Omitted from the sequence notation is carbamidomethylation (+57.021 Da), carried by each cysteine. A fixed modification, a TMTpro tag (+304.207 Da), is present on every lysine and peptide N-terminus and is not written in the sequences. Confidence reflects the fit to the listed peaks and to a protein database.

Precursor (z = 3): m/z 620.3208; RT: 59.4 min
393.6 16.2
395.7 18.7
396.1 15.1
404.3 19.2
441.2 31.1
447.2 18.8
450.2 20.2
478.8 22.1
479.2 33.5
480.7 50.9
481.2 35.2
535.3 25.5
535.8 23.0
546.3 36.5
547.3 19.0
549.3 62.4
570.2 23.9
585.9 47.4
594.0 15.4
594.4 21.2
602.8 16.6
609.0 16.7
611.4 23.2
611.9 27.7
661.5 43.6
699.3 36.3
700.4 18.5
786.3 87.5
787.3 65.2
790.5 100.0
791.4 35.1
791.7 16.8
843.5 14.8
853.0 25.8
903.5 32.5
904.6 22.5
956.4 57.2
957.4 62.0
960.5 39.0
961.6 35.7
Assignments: y3 +HER = 441.2 | y4 +E = 570.2 | y5 +E = 699.3 | y6 +S = 786.3 | y6++ = 393.6 | y7++ +L = 450.2 | y8 +G = 956.4 | y8++ = 479.2 | y9++ +L = 535.3 | b2 +AA = 447.2 | b3 +V = 546.3 | b4 +D = 661.5 | b5 +E = 790.5 | b6 +L = 903.5 | b7 +G = 960.5 | b7++ = 480.7 | y5 isotope = 700.4 | b5 isotope = 791.4 | b6 isotope = 904.6
Suggested sequence: AAVDELGLSEEHER 99%
Modifications: only the fixed ones
Chemical formula: C72[13C]7H128N20[15N]2O29
Precursor error: +0.7 ppm
Explained intensity: 55%
Backbone bonds with an ion: 10 of 13
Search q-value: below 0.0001
Protein: Hemoglobin-like protein HbO (KY5_2813, A0A291Q7Y6)
Neutral mass: 1857.941 Da
Order not fixed by the main ion series: A1-A2, H12-R14

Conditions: The sample comes from Streptomyces formicae. Experimental condition: material: whole-cell biomass; medium: SFM agar; time: 5 days growth. Protease: trypsin. Precursors were fragmented using CID; instrument: Orbitrap Eclipse. Fragment masses are of low resolution, good to about 0.5 m/z.